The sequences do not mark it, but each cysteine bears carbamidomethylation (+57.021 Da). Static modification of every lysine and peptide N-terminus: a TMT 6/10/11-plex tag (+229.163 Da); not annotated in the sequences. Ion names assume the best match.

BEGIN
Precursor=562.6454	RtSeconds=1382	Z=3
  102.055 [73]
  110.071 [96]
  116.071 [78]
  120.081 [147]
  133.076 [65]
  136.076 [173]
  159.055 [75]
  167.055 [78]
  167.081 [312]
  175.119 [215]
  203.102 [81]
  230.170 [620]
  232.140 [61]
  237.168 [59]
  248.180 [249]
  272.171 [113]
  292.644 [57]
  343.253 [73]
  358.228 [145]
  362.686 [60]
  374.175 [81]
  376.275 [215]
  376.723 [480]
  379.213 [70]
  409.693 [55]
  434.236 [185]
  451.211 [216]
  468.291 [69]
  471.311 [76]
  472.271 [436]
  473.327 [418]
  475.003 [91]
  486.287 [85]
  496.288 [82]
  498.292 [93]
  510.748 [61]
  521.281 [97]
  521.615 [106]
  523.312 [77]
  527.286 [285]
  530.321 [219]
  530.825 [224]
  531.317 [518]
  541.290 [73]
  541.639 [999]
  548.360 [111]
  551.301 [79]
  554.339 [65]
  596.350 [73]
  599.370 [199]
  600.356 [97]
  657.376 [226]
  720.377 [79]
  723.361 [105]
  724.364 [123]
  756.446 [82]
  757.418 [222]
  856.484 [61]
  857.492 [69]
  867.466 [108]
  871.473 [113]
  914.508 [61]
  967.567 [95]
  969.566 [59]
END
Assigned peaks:
y1 +R: 175.119
y2 +P: 272.171
b1 +I: 343.253
b2 +Q: 471.311
b3 +E: 600.356
b4 +G: 657.376
b5 +V: 756.446
y5-CH4SO: 596.350
imm. E: 102.055
whole tag: 230.170
What it could be:
1) IQEGVNGVIQM[+15.9949]PR - 0.90
Modified residues: oxidation on M11 | Molecular formula: C69[13C]4H125N20[15N]O22S | Calculated monoisotopic mass: 1684.9133 Da | Precursor mass error: +0.6 ppm | Matched intensity: 16% | Bond coverage: 7 of 12 | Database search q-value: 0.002 | From protein: Acetyl-coenzyme A carboxylase carboxyl transferase subunits beta/alpha (DQK91_13290, A0A6P1ZHS4) | Position in protein: 637-649 | Measured neutral mass: 1684.914 Da

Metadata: The specimen is from Oceanidesulfovibrio marinus. Conditions of this sample: run type: fraction series; strain: CS1; material: cells. Proteolysis was carried out with trypsin. The instrument in this experiment was Q Exactive Plus; ions were fragmented by HCD.